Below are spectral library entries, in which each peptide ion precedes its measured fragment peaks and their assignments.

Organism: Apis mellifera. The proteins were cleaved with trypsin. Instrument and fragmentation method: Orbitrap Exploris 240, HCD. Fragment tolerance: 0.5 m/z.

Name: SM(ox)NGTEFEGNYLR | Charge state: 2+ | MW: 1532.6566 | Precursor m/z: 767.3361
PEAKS
129.15; 25
130.13; 16
136.14; 72 = Imm-Y
137.14; 18
143.14; 54
147.20; 31
154.15; 98
155.23; 17
166.12; 23
169.22; 20
171.18; 43
173.21; 25
175.18; 81 = y1
183.19; 19
185.27; 28
186.25; 20
187.17; 17
197.21; 20
199.19; 40
200.12; 41
201.19; 26
204.18; 18
211.20; 18
213.20; 20
214.18; 19
215.19; 26
217.20; 21 = b2-H2O
225.18; 16
226.22; 27
227.16; 17
229.14; 26
230.16; 21
231.15; 29
233.22; 19
235.14; 78 = b2
236.19; 17
240.17; 23
242.19; 22
243.16; 18
244.20; 36
245.20; 24
249.20; 25
256.19; 20
257.18; 21
258.22; 17
259.20; 19
263.18; 16
271.27; 22 = y2-NH3
273.23; 24
277.21; 34
283.12; 18
285.12; 35
288.30; 34 = y2
291.23; 22
294.19; 17
298.17; 18
301.21; 21
314.25; 18
326.22; 22
327.18; 21
328.14; 19
329.26; 17
330.21; 36
331.23; 36 = b3-H2O
341.14; 16
342.12; 19
343.22; 21
349.16; 25 = b3
357.26; 38
371.17; 16
375.21; 19
391.23; 19
394.23; 18
414.32; 27
427.29; 18
451.24; 23 = y3
472.21; 17
473.26; 17
517.34; 52
518.23; 19
622.37; 100 = y5
623.33; 32 = y5 isotope
733.44; 16 = y6-H2O
749.35; 24
751.44; 49 = y6
752.37; 24 = y6 isotope
898.51; 100 = y7
899.48; 51 = y7 isotope
1009.58; 18
1010.52; 16
1027.50; 43 = y8
1028.60; 38
1128.65; 29 = y9
1129.64; 24 = y9 isotope
1185.65; 45 = y10
1186.65; 32 = y10 isotope
1282.68; 21
1299.69; 67 = y11
1300.70; 37 = y11 isotope
1301.76; 24
END
Probability: 0.99

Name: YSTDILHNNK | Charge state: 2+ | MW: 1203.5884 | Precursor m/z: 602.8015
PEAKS
110.09; 23 = Imm-H
119.16; 4
120.14; 9
129.18; 15 = y1-H2O
130.13; 11
136.12; 100
137.14; 7
138.14; 4
143.16; 5
147.21; 12 = y1
155.21; 6
157.17; 6
159.15; 12
171.16; 7
173.22; 6
175.20; 9
178.17; 6
182.23; 9
184.12; 4
185.17; 10
186.13; 5
187.18; 15
197.21; 5
199.19; 8
201.12; 7
203.18; 5
205.19; 6
207.14; 18
209.24; 4
213.15; 7
215.18; 4
217.15; 6
223.16; 20 = a2
227.28; 6
228.22; 4
229.20; 6
230.17; 5
231.06; 4
233.17; 7 = b2-H2O
235.24; 17
236.24; 4
240.20; 5
244.20; 6 = y2-NH3
249.17; 5
251.21; 15 = b2
252.25; 8
253.28; 7
254.18; 5
258.14; 6
260.23; 4
261.17; 5 = y2
262.18; 4
267.19; 6
268.22; 5
272.15; 5
284.21; 4
285.15; 8
286.20; 7
302.23; 4
304.13; 6
305.21; 7
312.15; 4
314.24; 8
315.22; 4
323.16; 4
325.25; 4
330.24; 4
332.24; 6
334.22; 4 = b3-H2O
350.25; 13
351.29; 4
357.29; 4 = y3-H2O
358.23; 6 = y3-NH3
366.24; 4
371.25; 4
375.29; 15 = y3
384.19; 5
385.26; 5
391.22; 5
414.17; 4
417.24; 4
467.19; 4 = b4
478.24; 6
479.35; 5
488.32; 7
490.34; 4
494.20; 4
495.21; 4
512.32; 19 = y4
513.36; 6 = y4 isotope
552.19; 5
585.27; 5
625.40; 11 = y5
636.43; 5
738.56; 5 = y6
773.50; 4
853.52; 5 = y7
954.57; 7 = y8
955.53; 4 = y8 isotope
1041.61; 5
END
Probability: 0.99